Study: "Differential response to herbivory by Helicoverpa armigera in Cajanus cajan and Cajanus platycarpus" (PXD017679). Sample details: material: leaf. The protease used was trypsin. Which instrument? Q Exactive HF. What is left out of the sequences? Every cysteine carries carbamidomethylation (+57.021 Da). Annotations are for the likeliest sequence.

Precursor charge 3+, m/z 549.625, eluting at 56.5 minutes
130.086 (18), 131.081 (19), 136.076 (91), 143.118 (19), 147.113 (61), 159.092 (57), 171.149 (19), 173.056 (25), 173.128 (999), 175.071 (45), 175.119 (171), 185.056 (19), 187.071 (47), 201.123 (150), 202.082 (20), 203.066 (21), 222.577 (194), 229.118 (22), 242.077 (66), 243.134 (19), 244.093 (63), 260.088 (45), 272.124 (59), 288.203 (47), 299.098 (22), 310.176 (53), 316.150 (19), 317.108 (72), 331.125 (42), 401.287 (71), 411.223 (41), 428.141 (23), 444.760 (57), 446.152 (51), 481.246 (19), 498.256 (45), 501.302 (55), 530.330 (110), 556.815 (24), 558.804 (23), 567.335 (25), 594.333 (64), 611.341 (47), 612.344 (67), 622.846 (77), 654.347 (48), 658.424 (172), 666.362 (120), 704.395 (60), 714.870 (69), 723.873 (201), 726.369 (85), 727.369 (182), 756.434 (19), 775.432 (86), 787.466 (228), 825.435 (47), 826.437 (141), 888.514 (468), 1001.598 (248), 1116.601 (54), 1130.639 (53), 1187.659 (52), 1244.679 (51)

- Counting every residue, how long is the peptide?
  The peptide has 15 residues.

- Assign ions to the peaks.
  175.119 y_1; 288.203 y_2; 401.287 y_3; 530.330 y_4; 658.424 y_5; 787.466 y_6; 888.514 y_7; 444.760 y_7²⁺; 1001.598 y_8; 501.302 y_8²⁺; 1130.639 y_9; 1187.659 y_10; 594.333 y_10²⁺; 1244.679 y_11; 622.846 y_11²⁺; 666.362 y_12²⁺; 723.873 y_13²⁺; 201.123 b_2; 316.150 b_3; 556.815 y_9-H2O²⁺; 714.870 y_13-H2O²⁺; 173.128 a_2; 175.071 internal-DS-CO; 185.056 internal-DS-H2O; 187.071 internal-GE; 202.082 internal-SGG; 203.066 internal-DS; 229.118 internal-ID; 242.077 internal-DSG-H2O; 243.134 internal-EL; 244.093 internal-GGE; 260.088 internal-DSG; 317.108 internal-DSGG; 331.125 internal-SGGE

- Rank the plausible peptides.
  SIDSGGELTEKEIIR
Confidence: confident, 99%

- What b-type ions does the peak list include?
  b2 and b3.

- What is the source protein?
  PDZ domain-containing protein (KK1_021095, A0A151UC28), residues 175 to 189.

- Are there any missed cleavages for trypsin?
  No cut occurred after K11, so the count is 1.

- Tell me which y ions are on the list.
  y1, y2, y3, y4, y5, y6, y7, y8, y9, y10, y11, y12 and y13.